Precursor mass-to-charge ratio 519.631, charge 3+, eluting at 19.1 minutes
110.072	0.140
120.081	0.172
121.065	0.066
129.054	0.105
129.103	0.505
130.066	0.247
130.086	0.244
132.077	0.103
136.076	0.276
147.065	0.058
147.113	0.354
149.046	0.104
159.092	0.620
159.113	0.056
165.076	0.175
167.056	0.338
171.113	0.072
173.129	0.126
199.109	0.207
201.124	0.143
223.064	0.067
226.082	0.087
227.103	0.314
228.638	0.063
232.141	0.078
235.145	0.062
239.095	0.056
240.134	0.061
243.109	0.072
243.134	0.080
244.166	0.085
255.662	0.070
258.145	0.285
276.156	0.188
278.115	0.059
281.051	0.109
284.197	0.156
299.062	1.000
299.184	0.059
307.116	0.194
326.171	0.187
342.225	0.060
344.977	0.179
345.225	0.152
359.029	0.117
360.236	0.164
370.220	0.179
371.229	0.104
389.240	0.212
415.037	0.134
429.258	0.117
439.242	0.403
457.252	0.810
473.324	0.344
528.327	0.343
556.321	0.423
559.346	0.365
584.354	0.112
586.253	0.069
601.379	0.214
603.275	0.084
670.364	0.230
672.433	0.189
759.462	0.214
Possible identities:
* RAAASVNQSLGLLEK [99%]
PTMs: none | Molecular formula: C66H117N21O22 | Matched intensity: 43% | Residues the ladder does not order: R1-A3, G11-L12
Marked peaks: 147.113 y_1+ | 276.156 y_2+ | 389.240 y_3+ | 559.346 y_5+ | 672.433 y_6+ | 759.462 y_7+ | 299.184 b_3+ | 370.220 b_4+ | 457.252 b_5+ | 556.321 b_6+ | 670.364 b_7+ | 129.103 y_1-H2O+ | 130.086 y_1-NH3+ | 258.145 y_2-H2O+ | 371.229 y_3-H2O+ | 439.242 b_5-H2O+ | 342.225 a_4+ | 429.258 a_5+ | 528.327 a_6+ | 284.197 int(LGL)

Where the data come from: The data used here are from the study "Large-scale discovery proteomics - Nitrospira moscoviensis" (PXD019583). Sample source (organism): Nitrospira moscoviensis. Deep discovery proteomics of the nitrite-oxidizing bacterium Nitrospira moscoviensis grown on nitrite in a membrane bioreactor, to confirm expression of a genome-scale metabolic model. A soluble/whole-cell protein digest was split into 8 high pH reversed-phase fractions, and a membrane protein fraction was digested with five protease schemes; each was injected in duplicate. Sample details: strain: M-1; genome: NZ_CP011801.1; material: cells; medium: NOB mineral salts medium with nitrite; setting: membrane bioreactor, steady state; extract: membrane protein fraction (DDM solubilised). Peptides were generated by digestion with trypsin. The experiment used Q Exactive as its mass spectrometer.